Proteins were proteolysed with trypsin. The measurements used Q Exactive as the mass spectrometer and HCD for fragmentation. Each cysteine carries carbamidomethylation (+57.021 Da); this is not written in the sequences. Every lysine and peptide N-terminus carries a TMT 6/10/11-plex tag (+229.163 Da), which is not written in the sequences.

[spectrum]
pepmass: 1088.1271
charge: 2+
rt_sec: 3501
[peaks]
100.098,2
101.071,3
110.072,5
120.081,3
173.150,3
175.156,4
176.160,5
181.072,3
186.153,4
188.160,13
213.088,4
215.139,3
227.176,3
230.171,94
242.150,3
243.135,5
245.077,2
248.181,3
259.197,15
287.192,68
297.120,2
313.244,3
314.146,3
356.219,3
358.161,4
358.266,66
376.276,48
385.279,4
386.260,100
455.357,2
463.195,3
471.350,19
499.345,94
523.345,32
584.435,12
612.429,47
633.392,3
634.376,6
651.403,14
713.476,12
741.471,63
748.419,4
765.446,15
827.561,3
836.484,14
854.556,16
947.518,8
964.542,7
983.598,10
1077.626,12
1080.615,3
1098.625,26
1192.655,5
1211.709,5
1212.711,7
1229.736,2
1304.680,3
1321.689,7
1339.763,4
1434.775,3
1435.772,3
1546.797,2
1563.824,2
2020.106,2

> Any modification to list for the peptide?
Modifications to report: none.

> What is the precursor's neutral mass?
Computed: 2174.240 Da. Method: (m/z − 1.00728) × 2.

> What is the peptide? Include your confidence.
GVLLEIEDLQANQFK
Est. probability: 99%

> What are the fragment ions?
376.276  y1
523.345  y2
651.403  y3
765.446  y4
836.484  y5
964.542  y6
1077.626  y7
1192.655  y8
1321.689  y9
1434.775  y10
1563.824  y11
287.192  b1
386.260  b2
499.345  b3
612.429  b4
741.471  b5
854.556  b6
983.598  b7
1098.625  b8
1211.709  b9
1339.763  b10
633.392  y3-H2O
634.376  y3-NH3
748.419  y4-NH3
947.518  y6-NH3
1304.680  y9-NH3
1546.797  y11-NH3
1080.615  b8-H2O
259.197  a1
358.266  a2
471.350  a3
584.435  a4
713.476  a5
215.139  int(LE-CO)
227.176  int(LL)
242.150  int(LQ)
243.135  int(LE)
245.077  int(ED)
314.146  int(QAN)
356.219  int(LLE)
358.161  int(IED)
101.071  immonium Q
120.081  immonium F
230.171  tag ion
1212.711  b9 iso1
1435.772  y10 iso1

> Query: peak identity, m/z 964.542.
The peak at m/z 964.542 is assigned to y6, which represents the last 6 residues (QANQFK), charge 1+.

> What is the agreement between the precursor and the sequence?
Against the calculated m/z of 1088.1249, the error is +2.0 ppm.